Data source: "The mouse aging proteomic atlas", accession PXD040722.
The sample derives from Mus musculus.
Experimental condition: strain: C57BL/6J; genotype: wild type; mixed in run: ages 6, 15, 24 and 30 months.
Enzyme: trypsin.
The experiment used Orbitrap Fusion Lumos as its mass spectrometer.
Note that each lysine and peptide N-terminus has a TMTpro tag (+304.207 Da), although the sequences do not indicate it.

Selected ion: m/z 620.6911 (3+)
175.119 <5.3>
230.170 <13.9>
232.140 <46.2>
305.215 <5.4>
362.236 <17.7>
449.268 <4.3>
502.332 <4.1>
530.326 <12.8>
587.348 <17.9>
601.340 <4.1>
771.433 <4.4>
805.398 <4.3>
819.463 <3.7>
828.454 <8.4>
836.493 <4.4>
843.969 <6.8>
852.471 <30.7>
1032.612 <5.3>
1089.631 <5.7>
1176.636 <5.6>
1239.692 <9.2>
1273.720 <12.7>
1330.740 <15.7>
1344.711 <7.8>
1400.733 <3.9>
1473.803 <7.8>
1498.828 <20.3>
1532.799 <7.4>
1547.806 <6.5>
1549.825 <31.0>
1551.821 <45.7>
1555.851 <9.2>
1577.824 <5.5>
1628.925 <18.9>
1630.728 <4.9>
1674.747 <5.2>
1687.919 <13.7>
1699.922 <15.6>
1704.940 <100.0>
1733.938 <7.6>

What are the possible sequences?
- GPAGPSGPVGKDGR: very high

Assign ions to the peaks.
175.119 is y1, 232.140 is y2, 305.215 is whole tag, 362.236 is b1, 502.332 is a3, 530.326 is b3, 587.348 is b4, 771.433 is b6, 819.463 is y5-NH3, 828.454 is b7, 836.493 is y5, 1032.612 is y7, 1089.631 is y8, 1273.720 is y10, 1330.740 is y11, 1498.828 is y13, 1628.925 is b12

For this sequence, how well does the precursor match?
With a calculated m/z of 620.6910, the error comes to +0.2 ppm.

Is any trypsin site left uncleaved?
Cleavage did not occur after K11; the total is 1.

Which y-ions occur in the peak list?
y1, y2, y5, y7, y8, y10, y11 and y13.

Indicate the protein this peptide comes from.
Collagen alpha-2(I) chain (Col1a2, Q01149), residues 1060 to 1073.